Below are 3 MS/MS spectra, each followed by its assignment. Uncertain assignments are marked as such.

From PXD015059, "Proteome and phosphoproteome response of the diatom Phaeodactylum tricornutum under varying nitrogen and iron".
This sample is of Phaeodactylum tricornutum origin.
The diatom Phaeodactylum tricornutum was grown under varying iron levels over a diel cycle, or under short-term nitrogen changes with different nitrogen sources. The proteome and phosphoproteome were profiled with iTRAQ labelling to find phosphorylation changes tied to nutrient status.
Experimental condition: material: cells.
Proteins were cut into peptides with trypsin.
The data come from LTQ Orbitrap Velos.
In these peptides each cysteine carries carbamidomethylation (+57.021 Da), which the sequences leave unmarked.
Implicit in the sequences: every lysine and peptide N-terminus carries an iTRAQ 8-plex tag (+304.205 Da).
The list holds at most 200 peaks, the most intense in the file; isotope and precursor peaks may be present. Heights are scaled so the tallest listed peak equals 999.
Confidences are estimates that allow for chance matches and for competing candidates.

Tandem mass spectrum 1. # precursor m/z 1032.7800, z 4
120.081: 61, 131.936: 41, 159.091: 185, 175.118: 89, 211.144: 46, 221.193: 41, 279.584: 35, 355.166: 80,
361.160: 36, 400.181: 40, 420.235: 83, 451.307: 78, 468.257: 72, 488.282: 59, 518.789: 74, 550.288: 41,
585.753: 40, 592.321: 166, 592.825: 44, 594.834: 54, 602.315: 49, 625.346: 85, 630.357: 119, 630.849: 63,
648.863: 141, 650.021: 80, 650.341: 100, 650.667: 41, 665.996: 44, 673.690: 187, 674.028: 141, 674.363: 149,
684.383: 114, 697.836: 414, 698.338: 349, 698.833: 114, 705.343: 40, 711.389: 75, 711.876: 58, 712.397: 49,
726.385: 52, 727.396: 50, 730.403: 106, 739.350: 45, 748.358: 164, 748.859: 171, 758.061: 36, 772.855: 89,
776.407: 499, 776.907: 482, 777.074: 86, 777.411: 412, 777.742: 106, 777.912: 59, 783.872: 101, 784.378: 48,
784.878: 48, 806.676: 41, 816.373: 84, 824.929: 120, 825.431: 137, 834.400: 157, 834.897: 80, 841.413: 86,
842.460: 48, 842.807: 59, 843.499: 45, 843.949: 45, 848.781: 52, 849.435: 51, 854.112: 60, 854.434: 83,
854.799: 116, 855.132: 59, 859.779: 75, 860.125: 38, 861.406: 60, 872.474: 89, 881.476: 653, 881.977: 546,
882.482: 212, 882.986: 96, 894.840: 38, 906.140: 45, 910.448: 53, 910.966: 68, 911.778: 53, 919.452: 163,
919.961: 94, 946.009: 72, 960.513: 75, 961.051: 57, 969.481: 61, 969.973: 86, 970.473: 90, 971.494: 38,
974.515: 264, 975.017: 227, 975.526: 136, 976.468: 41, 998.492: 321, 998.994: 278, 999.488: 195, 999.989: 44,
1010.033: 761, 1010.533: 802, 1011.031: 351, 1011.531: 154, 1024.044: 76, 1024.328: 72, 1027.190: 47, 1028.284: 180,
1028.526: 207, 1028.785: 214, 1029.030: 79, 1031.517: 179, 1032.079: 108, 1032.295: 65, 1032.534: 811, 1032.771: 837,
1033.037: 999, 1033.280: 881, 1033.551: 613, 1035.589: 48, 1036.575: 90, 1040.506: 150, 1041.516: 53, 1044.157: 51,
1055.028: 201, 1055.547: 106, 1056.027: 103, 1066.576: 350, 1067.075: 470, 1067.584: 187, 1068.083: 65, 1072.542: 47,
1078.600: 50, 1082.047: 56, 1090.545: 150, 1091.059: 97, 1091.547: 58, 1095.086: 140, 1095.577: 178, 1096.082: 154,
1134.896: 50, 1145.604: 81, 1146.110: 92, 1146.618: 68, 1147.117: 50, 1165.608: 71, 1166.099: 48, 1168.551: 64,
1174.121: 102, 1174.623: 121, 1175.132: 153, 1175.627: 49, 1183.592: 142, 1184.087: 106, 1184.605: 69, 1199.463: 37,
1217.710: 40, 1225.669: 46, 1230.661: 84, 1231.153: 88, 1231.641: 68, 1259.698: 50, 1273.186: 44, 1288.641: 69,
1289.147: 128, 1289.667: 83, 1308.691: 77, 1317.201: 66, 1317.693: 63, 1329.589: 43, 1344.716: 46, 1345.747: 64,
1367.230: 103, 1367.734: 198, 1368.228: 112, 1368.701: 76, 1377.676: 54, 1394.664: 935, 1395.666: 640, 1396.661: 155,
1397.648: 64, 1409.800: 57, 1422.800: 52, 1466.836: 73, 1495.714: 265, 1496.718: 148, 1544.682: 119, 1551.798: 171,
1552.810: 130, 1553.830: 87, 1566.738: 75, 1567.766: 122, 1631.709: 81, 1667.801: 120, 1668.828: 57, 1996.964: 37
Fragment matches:
- y12, 1394.664
- precursor 4+, 1032.534
- b14 2+ isotope, 1010.533
- b14 2+, 1010.033
- b12 2+, 881.476
- y12 isotope, 1395.666
- b12 2+ isotope, 881.977
- b10 2+, 776.407
- b10 2+ isotope, 776.907
- b15 2+ isotope, 1067.075
- y12 2+, 697.836
- b10 2+ 2nd isotope, 777.411
- b14 2+ 2nd isotope, 1011.031
- b15 2+, 1066.576
- y12 2+ isotope, 698.338
- y19 2+, 998.492
- y19 2+ isotope, 998.994
- y13, 1495.714
- b13 2+, 974.515
- b13 2+ isotope, 975.017
- precursor-NH3 4+ 2nd isotope, 1028.785
- b12 2+ 2nd isotope, 882.482
- precursor-NH3 4+ isotope, 1028.526
- y20 2+, 1055.028
- b22 2+ isotope, 1367.734
- y19 2+ 2nd isotope, 999.488
- b15 2+ 2nd isotope, 1067.584
- Imm-W, 159.091
- precursor-NH3 4+, 1028.284
- y13 2+ isotope, 748.859
- b10, 1551.798
- y13 2+, 748.358
- y17 2+, 919.452
- y15 2+, 834.400
- y12 2nd isotope, 1396.661
- b14 2+ 3rd isotope, 1011.531
- b18 2+ 2nd isotope, 1175.132
- y9, 1040.506
- y21 2+, 1090.545
- y13 isotope, 1496.718
- y22 2+, 1183.592
- b16 2+, 1095.086
- b11 2+ isotope, 825.431
- b13 2+ 2nd isotope, 975.526
- b10 isotope, 1552.810
- y24 2+ isotope, 1289.147
- y29-NH3 2+, 1567.766
- b18 2+ isotope, 1174.623
- b11 2+, 824.929
- y15, 1667.801
- b8 2+, 630.357
- b22 2+ 2nd isotope, 1368.228
- y22 2+ isotope, 1184.087
- b22 2+, 1367.230
- b18 2+, 1174.121
- y14 2+, 783.872
- b12 2+ 3rd isotope, 882.986
- y17 2+ isotope, 919.961
- b17 2+ isotope, 1146.110
- y18 2+ isotope, 970.473
- y1, 175.118
- b12-H2O 2+, 872.474
- b19 2+ isotope, 1231.153
- y7, 841.413
- y18 2+, 969.973
- y5, 625.346
- b19 2+, 1230.661
- b1, 420.235
- b17 2+, 1145.604
- y15 2+ isotope, 834.897
- precursor-NH3 4+ 3rd isotope, 1029.030
- y14, 1566.738
- internal-PIWA, 468.257
- b18-NH3 2+, 1165.608
- y24 2+, 1288.641
- b17 2+ 2nd isotope, 1146.618
- b15 2+ 3rd isotope, 1068.083
- y10, 1168.551
- y8, 969.481
- b10 2+ 3rd isotope, 777.912
- y4, 488.282
- b9 2+, 711.876
- y21-NH3 2+, 1082.047
- b7 2+, 594.834
- y17-H2O 2+, 910.448
- y9 isotope, 1041.516
- y6, 726.385
- b17 2+ 3rd isotope, 1147.117
- b8, 1259.698
- b18 2+ 3rd isotope, 1175.627
- y14 2+ 2nd isotope, 784.878
- y14 2+ isotope, 784.378
- internal-PI, 211.144
- y13-H2O 2+, 739.350
- y19 2+ 3rd isotope, 999.989
- y19 3+, 665.996
Possible sequences:
- DWDRVVIAYEPIWAIGTGLTATPEQAQDTHEAIR with an M+1 precursor: 99%
Source protein: Triosephosphate isomerase/glyceraldehyde-3-phosphate dehydrogenase (TPI-GapC3, Q9LE93) | Protein positions: 182-215 | Neutral mass: 4127.091 Da (M+1 peak) | Order not shown by the fragments: W2-I7, P23-E24, E31-I33

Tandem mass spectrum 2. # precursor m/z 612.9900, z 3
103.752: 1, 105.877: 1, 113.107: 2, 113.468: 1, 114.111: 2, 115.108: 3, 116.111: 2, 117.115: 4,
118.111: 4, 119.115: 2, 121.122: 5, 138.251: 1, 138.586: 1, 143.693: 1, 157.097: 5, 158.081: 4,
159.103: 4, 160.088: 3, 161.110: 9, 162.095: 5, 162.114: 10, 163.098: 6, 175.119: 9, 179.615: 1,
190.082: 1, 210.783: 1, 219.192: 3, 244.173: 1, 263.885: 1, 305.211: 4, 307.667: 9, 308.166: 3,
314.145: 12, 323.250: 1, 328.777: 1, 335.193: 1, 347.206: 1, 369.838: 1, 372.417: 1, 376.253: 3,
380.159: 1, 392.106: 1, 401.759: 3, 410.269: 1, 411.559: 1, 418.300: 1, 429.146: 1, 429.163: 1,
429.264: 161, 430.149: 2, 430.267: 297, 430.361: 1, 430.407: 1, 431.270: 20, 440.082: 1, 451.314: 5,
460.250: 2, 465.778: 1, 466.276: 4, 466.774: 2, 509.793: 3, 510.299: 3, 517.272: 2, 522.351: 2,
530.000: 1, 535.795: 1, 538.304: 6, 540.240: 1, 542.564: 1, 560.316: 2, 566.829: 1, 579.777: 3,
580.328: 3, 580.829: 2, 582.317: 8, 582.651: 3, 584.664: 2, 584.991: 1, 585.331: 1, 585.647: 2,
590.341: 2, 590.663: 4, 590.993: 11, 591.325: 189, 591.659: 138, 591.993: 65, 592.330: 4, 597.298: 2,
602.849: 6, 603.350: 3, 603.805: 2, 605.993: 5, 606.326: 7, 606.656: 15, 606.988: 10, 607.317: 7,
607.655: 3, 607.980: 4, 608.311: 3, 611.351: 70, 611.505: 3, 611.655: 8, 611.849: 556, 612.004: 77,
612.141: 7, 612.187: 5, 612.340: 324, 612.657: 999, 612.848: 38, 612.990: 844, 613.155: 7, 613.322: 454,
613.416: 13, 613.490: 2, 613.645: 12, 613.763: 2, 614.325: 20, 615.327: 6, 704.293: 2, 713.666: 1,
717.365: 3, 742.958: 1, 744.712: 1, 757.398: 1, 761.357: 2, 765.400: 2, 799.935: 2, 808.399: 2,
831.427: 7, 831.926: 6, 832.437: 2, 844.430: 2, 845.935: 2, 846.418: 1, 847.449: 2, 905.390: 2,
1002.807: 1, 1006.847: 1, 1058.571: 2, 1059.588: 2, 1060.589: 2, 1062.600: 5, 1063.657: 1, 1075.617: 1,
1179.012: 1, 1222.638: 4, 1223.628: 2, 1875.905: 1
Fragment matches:
- precursor 3+, 612.657
- precursor 3+ isotope, 612.990
- precursor 3+ 2nd isotope, 613.322
- precursor-CH4SO 3+, 591.325
- precursor-CH4SO 3+ isotope, 591.659
- precursor-CH4SO 3+ 2nd isotope, 591.993
- precursor-H2O 3+, 606.656
- precursor-H2O 3+ isotope, 606.988
- y6 2+, 307.667
- y1, 175.119
- b13 2+, 831.427
- precursor-H2O 3+ 2nd isotope, 607.317
- b7 2+, 538.304
- b13 2+ isotope, 831.926
- reporter, 121.122
- b8, 1222.638
- b5 2+, 466.276
- reporter, 118.111
- reporter, 117.115
- precursor-CH4SO 3+ 3rd isotope, 592.330
- cleaved tag, 305.211
- precursor-H2O 3+ 3rd isotope, 607.655
- b6 2+, 509.793
- b6 2+ isotope, 510.299
- reporter, 115.108
- b11 2+, 717.365
- y6 2+ isotope, 308.166
- b4 2+, 401.759
- reporter, 114.111
- reporter, 119.115
- reporter, 113.107
- reporter, 116.111
- b5 2+ isotope, 466.774
- y5, 517.272
- b7-NH3, 1058.571
- y4, 460.250
- y7, 761.357
- y6-NH3, 597.298
- b12-NH3 2+, 765.400
- b7, 1075.617
Possible sequences:
- RIVEESGM(ox)PGGIDR with an M+1 precursor: 65%
- another sequence or form: 35%
Neutral mass: 1835.948 Da (M+1 peak)

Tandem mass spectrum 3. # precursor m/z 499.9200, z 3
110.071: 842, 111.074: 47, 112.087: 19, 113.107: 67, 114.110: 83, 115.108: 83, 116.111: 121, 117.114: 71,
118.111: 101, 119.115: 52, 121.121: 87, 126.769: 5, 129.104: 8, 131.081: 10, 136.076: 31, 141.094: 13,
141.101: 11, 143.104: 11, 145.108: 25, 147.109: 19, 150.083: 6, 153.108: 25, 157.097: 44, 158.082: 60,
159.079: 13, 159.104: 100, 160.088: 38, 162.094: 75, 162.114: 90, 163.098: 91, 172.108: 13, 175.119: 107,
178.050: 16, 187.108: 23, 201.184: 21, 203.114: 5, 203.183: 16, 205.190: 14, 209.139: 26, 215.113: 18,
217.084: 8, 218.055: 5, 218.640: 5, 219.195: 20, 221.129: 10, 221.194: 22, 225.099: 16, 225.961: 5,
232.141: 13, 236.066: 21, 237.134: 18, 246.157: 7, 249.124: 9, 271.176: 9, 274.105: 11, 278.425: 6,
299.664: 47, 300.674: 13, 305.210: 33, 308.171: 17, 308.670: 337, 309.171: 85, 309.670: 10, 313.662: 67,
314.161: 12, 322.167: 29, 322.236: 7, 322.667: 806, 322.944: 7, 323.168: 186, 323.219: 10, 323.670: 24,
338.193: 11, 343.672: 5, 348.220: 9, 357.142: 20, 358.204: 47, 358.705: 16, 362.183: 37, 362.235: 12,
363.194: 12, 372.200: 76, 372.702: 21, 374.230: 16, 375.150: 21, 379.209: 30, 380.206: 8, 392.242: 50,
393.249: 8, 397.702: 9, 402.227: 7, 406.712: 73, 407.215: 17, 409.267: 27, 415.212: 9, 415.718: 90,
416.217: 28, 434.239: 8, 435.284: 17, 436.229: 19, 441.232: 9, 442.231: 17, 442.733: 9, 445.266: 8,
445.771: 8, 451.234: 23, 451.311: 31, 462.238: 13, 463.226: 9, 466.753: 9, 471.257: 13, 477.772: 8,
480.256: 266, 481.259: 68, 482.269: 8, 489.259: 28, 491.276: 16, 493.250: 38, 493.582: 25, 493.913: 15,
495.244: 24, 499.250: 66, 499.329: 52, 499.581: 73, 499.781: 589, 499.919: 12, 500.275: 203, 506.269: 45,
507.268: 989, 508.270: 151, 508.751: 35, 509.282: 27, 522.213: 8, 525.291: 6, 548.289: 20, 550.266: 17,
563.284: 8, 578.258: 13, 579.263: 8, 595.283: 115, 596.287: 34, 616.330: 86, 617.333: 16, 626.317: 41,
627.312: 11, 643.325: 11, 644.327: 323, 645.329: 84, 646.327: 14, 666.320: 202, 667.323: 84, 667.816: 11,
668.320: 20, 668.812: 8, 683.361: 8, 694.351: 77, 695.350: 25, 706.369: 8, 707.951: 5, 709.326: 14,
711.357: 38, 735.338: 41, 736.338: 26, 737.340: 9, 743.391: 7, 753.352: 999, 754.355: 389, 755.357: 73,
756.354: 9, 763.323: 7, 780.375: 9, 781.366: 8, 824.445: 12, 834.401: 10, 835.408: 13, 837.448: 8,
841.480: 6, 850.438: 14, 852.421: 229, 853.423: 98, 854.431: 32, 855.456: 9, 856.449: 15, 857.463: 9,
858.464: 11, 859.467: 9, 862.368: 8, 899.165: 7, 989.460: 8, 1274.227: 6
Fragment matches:
- y7, 753.352
- b2, 507.268
- Imm-H, 110.071
- b3 2+, 322.667
- y7 isotope, 754.355
- b3, 644.327
- y4, 480.256
- y8, 852.421
- y6, 666.320
- b3 2+ isotope, 323.168
- b2 isotope, 508.270
- reporter, 116.111
- y5, 595.283
- y1, 175.119
- reporter, 118.111
- y8 isotope, 853.423
- b5 2+, 415.718
- reporter, 121.121
- a3, 616.330
- y6 isotope, 667.323
- b3 isotope, 645.329
- reporter, 115.108
- reporter, 114.110
- b4 2+, 372.200
- precursor 3+ isotope, 499.581
- y7 2nd isotope, 755.357
- b5-H2O 2+, 406.712
- reporter, 117.114
- y4 isotope, 481.259
- reporter, 113.107
- b3-H2O 2+, 313.662
- precursor 3+, 499.250
- reporter, 119.115
- b1, 392.242
- Imm-H isotope, 111.074
- y7-H2O, 735.338
- b3-H2O, 626.317
- precursor-H2O 3+, 493.250
- y3-NH3, 362.183
- b7 2+, 508.751
- y5 isotope, 596.287
- cleaved tag, 305.210
- y8 2nd isotope, 854.431
- y3, 379.209
- b5 2+ isotope, 416.217
- b2-H2O, 489.259
- internal-HV-CO, 209.139
- y7-H2O isotope, 736.338
- precursor-H2O 3+ isotope, 493.582
- y9 2+, 495.244
- b3 2+ 2nd isotope, 323.670
- internal-VS, 187.108
- b6 2+, 451.234
- internal-SADT, 375.150
- b4 2+ isotope, 372.702
- y6 2nd isotope, 668.320
- Imm-R-NH3, 112.087
- y2-NH3, 215.113
- internal-HV, 237.134
- b8-H2O 2+, 550.266
- b6-H2O 2+, 442.231
- b5-H2O 2+ isotope, 407.215
- a3 isotope, 617.333
- precursor-H2O 3+ 2nd isotope, 493.913
- b3 2nd isotope, 646.327
- y8-H2O isotope, 835.408
- y5-NH3, 578.258
- y2, 232.141
- b3-H2O 2+ isotope, 314.161
- b4-H2O 2+, 363.194
- precursor 3+ 2nd isotope, 499.919
- internal-SAD, 274.105
- internal-TF-CO, 221.129
- y8-H2O, 834.401
- y7-H2O 2nd isotope, 737.340
- internal-TF, 249.124
- b6-H2O 2+ isotope, 442.733
- y7 3rd isotope, 756.354
- y4-NH3, 463.226
- b1 isotope, 393.249
- internal-DT, 217.084
- y5-NH3 isotope, 579.263
- b4, 743.391
Possible sequences:
- SDHVSADTFGR with an M+2 precursor: 99%
Source protein: WW domain-containing protein (PHATRDRAFT_40080, B7GAE9) | Protein positions: 325-335 | Neutral mass: 1496.738 Da (M+2 peak) | Order not shown by the fragments: none